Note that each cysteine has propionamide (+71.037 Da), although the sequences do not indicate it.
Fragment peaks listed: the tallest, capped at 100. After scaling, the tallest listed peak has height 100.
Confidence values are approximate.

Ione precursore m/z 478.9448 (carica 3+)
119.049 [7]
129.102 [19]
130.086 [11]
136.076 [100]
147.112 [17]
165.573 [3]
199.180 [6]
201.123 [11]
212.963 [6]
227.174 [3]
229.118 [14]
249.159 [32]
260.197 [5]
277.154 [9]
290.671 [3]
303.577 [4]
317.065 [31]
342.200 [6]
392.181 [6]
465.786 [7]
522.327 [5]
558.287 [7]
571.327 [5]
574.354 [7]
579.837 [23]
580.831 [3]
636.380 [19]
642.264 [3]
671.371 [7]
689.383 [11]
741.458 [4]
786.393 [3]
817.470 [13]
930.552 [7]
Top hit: YLDLLKDSNLIK (very high)
Formula: C66H111N15O20
Calculated monoisotopic mass: 1433.8130 Da
Explained intensity: 82%
Cleavages seen: 9 of 11
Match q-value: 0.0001
Species: Bos taurus
Interpreted peaks: y1-18 129.102 | y1-17 130.086 | imm. Y 136.076 | y1 147.112 | int LL-28 199.180 | int LD-28 201.123 | int LL 227.174 | int LD 229.118 | a2 249.159 | y2 260.197 | b2 277.154 | int LDL 342.200 | b3 392.181 | y8^2 465.786 | y9^2 522.327 | y10-17^2 571.327 | y5 574.354 | y10^2 579.837 | y11^2 636.380 | y6-18 671.371 | y6 689.383 | y7 817.470 | y8 930.552

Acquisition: Material from Bos taurus was analysed. Recorded for this sample: strain: German Holstein; material: kidney cortex and medulla; medium: total mixed ration, 15% crude protein. Digestion protease: trypsin. Measured on Q Exactive HF.